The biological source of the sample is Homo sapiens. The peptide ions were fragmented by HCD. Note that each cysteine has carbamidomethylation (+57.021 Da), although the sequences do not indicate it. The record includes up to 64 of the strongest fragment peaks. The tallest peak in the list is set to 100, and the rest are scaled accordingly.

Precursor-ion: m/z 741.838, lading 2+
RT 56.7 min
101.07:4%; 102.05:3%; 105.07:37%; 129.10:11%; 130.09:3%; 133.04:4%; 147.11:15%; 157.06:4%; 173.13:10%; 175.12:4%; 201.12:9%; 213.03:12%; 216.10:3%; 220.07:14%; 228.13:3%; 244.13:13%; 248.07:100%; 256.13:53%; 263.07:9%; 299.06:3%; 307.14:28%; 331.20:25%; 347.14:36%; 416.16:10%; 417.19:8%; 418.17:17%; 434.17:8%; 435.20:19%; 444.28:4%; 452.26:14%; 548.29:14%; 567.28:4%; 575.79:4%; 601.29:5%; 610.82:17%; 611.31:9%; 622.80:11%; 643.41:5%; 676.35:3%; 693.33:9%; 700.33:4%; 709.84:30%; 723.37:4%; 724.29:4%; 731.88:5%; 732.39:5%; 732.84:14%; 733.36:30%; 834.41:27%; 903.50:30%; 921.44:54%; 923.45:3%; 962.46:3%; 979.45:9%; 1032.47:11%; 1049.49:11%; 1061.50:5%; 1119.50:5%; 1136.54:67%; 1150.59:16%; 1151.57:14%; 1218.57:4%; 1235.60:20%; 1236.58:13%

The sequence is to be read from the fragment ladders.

The 2+ precursor at m/z 741.838 corresponds to a neutral mass of 1481.661 Da.

Start at 19.018 (water plus a proton) and follow the y series from the C-terminus:
y1 147.11: +128.09 = K
y2 307.14: +160.03 = C(+57.02)
y3 435.20: +128.06 = Q
y4 548.29: +113.09 = L/I
y5 676.35: +128.06 = Q
y6 733.36: +57.01 = G
y7 834.41: +101.05 = T
y8 921.44: +87.03 = S
y9 1049.49: +128.05 = Q
y10 1136.54: +87.05 = S
y11 1235.60: +99.06 = V
Gap from the last y ion to MH+: 247.07 = a mass that would fit C(+57.02) + S

The b series is read from the N-terminus and starts from a proton (1.007):
b2 248.07: +247.06 = a mass that would fit C(+57.02) + S
b3 347.14: +99.07 = V
b4 434.17: +87.03 = S

So far the sequence reads [247.06 Da]VSQSTGQLQCK, with masses in place of the unread parts. Any L could be I.

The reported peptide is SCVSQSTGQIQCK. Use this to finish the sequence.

247.06: SC[Carbamidomethyl], 247.063 by calculation
Whole peptide: calculated 1481.660 Da, measured 1481.661.

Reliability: near certain, 99%
Peak annotations: immonium Q = 101.07, y1-H2O = 129.10, y1-NH3 = 130.09, immonium C(cam) = 133.04, y1 = 147.11, int. SQ = 216.10, a2 = 220.07, b2 = 248.07, y2 = 307.14, b3 = 347.14, b4-H2O = 416.16, y3-H2O = 417.19, y3-NH3 = 418.17, b4 = 434.17, y3 = 435.20, y4 = 548.29, y5 = 676.35, precursor-H2O 2+ = 732.84, y6 = 733.36, y7 = 834.41, y8 = 921.44, y9-NH3 = 1032.47, y9 = 1049.49, y10-NH3 = 1119.50, y10 = 1136.54, y11-NH3 = 1218.57, y11 = 1235.60